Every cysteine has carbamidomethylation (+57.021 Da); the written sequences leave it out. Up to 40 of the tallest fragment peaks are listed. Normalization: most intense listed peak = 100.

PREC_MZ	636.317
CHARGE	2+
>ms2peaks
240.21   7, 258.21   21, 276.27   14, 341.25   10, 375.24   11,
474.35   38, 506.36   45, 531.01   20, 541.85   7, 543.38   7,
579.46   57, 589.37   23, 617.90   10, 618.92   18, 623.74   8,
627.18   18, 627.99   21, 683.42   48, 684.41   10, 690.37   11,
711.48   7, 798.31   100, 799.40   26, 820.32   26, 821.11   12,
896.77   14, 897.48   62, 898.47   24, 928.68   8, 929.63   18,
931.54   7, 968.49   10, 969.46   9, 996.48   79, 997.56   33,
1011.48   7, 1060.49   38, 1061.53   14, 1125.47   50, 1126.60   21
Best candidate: RFTYDDVVEK (99%)
Mods: none
Calculated mass: 1270.6194 Da
Share of listed intensity explained: 61%
Cleavages seen: 6 of 9
Order not shown by the fragments: R1-F2, T3-D5
Labelled peaks: 258.21 (y2-H2O) | 276.27 (y2 or a2) | 375.24 (y3) | 474.35 (y4) | 589.37 (y5) | 627.18 (precursor-H2O²⁺) | 683.42 (b5) | 684.41 (b5+i) | 798.31 (b6) | 799.40 (b6+i) | 897.48 (b7) | 898.47 (b7+i) | 968.49 (y8) | 996.48 (b8) | 997.56 (b8+i) | 1125.47 (b9) | 1126.60 (b9+i)

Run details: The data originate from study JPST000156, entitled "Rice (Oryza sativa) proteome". Origin (species): Oryza sativa. Proteolysis was carried out with trypsin. Instrument of acquisition: LTQ Orbitrap. Fragment masses are of low resolution, good to about 0.5 m/z.